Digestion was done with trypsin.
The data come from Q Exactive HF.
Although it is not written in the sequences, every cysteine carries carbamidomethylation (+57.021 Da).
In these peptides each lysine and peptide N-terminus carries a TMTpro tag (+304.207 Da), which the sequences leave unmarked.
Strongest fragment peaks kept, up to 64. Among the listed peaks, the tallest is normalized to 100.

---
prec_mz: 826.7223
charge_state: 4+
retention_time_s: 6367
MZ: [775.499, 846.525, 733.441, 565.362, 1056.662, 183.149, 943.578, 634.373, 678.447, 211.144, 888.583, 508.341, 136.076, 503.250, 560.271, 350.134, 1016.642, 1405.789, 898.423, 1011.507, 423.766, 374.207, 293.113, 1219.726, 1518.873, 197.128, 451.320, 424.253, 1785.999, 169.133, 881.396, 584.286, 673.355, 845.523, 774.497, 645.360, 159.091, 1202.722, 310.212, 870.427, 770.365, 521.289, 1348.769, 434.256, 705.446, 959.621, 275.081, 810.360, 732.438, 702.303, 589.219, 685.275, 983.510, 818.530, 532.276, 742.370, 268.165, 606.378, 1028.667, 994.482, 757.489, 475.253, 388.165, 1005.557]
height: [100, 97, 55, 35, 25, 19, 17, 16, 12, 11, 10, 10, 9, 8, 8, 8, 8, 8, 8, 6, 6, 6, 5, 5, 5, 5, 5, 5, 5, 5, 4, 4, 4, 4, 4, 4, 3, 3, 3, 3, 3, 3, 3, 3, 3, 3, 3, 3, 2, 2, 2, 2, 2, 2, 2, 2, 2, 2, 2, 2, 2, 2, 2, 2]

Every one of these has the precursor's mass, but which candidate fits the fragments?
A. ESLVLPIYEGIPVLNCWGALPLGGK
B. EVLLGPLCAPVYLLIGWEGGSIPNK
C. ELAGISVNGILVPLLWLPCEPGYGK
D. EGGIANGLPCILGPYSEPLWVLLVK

ESLVLPIYEGIPVLNCWGALPLGGK, option A. For the b and y ions, the match counts are 21 for A, 4 for B, 3 for C and 2 for D.

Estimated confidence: 0.99
Peak labels: 136.076: Imm-Y; 159.091: Imm-W; 169.133: internal-PV-CO; 183.149: internal-LP-CO; 197.128: internal-PV; 211.144: internal-LP; 268.165: internal-GIP; 275.081: internal-NC; 293.113: internal-YE; 310.212: internal-VLP; 350.134: internal-YEG; 374.207: internal-PIY; 388.165: internal-LNC; 424.253: internal-PVLN; 434.256: b1; 451.320: y1; 503.250: internal-PIYE; 508.341: y2; 521.289: b2; 560.271: internal-PIYEG; 565.362: y3; 584.286: internal-PVLNC; 606.378: a3; 634.373: b3; 673.355: internal-PIYEGI; 678.447: y4; 705.446: a4; 733.441: b4; 770.365: internal-PVLNCW; 775.499: y5; 818.530: a5; 846.525: b5; 888.583: y6; 943.578: b6; 959.621: y7; 1016.642: y8; 1028.667: a7; 1056.662: b7; 1202.722: y9; 1219.726: b8; 1348.769: b9; 1405.789: b10; 1518.873: b11; 1785.999: y14